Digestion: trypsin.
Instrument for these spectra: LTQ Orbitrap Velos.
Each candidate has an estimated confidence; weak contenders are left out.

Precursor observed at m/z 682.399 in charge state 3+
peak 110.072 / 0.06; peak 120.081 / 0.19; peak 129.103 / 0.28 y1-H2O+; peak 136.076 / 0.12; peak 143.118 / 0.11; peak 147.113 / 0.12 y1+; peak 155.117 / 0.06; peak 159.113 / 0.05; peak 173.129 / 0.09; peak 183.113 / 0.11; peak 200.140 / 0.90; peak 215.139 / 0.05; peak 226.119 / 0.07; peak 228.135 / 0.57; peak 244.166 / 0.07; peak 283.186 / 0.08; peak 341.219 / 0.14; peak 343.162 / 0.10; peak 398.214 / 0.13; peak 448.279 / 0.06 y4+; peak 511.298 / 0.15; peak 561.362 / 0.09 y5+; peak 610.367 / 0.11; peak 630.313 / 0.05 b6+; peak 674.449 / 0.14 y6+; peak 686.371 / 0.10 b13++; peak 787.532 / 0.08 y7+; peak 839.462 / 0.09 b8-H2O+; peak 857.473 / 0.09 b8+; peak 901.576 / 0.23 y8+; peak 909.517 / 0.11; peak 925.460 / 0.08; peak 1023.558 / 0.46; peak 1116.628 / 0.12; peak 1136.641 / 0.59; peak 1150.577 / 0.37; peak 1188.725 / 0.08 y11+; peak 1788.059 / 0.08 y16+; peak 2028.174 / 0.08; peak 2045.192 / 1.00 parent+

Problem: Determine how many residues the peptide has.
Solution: Peptide length = 19 residues.

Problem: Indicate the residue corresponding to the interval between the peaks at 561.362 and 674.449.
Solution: The residue mass of leucine or isoleucine (L/I) is 113.084, which matches the gap of 113.087.

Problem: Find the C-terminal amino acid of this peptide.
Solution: K = lysine.

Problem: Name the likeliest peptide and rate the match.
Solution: SGIKEDKVSTVNLLLSTLK - 0.99

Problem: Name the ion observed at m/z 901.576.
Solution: m/z: 901.576 | Ion: y8+ | Description: the last 8 residues (NLLLSTLK), charge 1+

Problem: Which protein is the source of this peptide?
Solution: URB1 ribosome biosis homolog (URB1, A0A8V0Y8Q5), residues 226 to 244.

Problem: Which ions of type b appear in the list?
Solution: b6, b8 and b13.